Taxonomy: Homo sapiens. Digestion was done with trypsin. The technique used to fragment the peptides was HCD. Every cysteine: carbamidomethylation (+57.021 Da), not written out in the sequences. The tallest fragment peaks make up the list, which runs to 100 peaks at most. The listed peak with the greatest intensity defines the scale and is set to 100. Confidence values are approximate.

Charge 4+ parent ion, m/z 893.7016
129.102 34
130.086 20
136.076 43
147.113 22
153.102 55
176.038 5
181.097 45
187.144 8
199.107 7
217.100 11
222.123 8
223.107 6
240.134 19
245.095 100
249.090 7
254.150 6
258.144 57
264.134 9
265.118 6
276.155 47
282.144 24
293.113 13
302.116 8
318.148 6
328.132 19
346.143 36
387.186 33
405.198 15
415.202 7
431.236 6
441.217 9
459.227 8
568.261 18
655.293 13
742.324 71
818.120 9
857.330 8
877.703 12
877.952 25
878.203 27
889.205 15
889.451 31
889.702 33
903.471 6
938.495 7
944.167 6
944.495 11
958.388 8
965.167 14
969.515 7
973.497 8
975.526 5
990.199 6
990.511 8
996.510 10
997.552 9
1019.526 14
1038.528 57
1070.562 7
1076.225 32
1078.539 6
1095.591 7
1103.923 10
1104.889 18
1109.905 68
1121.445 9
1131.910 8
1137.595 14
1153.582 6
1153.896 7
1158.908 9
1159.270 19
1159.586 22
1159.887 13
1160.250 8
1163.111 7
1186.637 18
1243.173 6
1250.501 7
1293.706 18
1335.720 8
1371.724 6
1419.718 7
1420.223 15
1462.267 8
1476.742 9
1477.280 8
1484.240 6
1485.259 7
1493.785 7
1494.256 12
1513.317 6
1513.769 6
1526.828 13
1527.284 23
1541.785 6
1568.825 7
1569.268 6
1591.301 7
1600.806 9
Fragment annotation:
y1 +K 147.113
y2 +E 276.155
y3 +E 405.198
y4 +Y 568.261
y5 +S 655.293
y6 +S 742.324
y10 1250.501
y16++ 973.497
y24+++ 965.167
y25+++ +Y 1019.526
y26+++ +G 1038.528
y27+++ +L 1076.225
y28+++ +T 1109.905
y29+++ +M(+15.99) 1158.908
b2 +PM(+15.99) 245.095
b3 +T 346.143
b4 +L 459.227
b24+++ 944.167
y1-H2O 129.102
y1-NH3 130.086
y2-H2O 258.144
y3-H2O 387.186
y20-H2O++ 1153.582
b2-CH4SO 181.097
b3-CH4SO 282.144
b3-H2O 328.132
b4-H2O 441.217
b26-NH3++ 1494.256
a2 217.100
a3 318.148
parent-CH4SO++++ 877.703
parent-H2O++++ 889.205
parent-NH3++++ 889.451
int M(+15.99)T 249.090
int YT 265.118
int EY 293.113
Imm-Y 136.076
parent-CH4SO++++ M+1 877.952
parent-CH4SO++++ M+2 878.203
parent-NH3++++ M+1 889.702
b24+++ M+1 944.495
Rank 1: PM(+15.99)TLGYWNIRGLAHSIRLLLEYTDSSYEEK 0.99
Calculated mass: 3570.7817 Da; Bonds covered: 14 of 29; Protein match: Glutathione S-transferase Mu 2 (GSTM2, P28161); Residues: 2-31; Precursor neutral mass: 3570.777 Da; Order not fixed by the main ion series: W7-H14, S15-L20, E21-D24